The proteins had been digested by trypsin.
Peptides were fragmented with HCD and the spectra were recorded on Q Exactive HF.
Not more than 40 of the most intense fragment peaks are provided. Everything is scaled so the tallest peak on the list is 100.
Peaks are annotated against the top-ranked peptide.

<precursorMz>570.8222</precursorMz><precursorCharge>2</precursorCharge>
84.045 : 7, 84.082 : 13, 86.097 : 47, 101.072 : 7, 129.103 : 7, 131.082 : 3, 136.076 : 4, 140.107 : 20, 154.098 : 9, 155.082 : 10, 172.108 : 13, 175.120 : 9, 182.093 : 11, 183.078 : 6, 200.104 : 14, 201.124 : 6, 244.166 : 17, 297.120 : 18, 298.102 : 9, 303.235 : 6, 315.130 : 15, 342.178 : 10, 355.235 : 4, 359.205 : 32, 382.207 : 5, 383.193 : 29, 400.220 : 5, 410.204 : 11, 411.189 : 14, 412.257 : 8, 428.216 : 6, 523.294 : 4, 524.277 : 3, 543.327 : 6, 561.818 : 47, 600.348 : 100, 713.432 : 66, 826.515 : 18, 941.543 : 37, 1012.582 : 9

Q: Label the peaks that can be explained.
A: 175.12 y1 +R, 359.21 y3 +PS, 543.33 y4 +K[+56.0262], 600.35 y5 +G, 713.43 y6 +I, 826.52 y7 +I, 941.54 y8 +D, 1012.58 y9 +A, 200.10 b2 +QA, 315.13 b3 +D, 428.22 b4 +I, 342.18 y3-NH3, 182.09 b2-H2O, 183.08 b2-NH3, 297.12 b3-H2O, 298.10 b3-NH3, 410.20 b4-H2O, 411.19 b4-NH3, 523.29 b5-H2O, 524.28 b5-NH3, 101.07 a1, 172.11 a2, 400.22 a4, 561.82 parent-H2O^2, 355.24 int(IGK[+56.0262]), 84.05 immonium Q-NH3, 86.10 immonium L/I

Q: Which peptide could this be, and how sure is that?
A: QADIIGK[+56.0262]PSR
Probability correct: 90%

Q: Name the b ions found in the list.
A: b2, b3 and b4.

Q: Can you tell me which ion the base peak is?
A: m/z 600.348 corresponds to y5, i.e. the last 5 residues (GKPSR), charge 1+.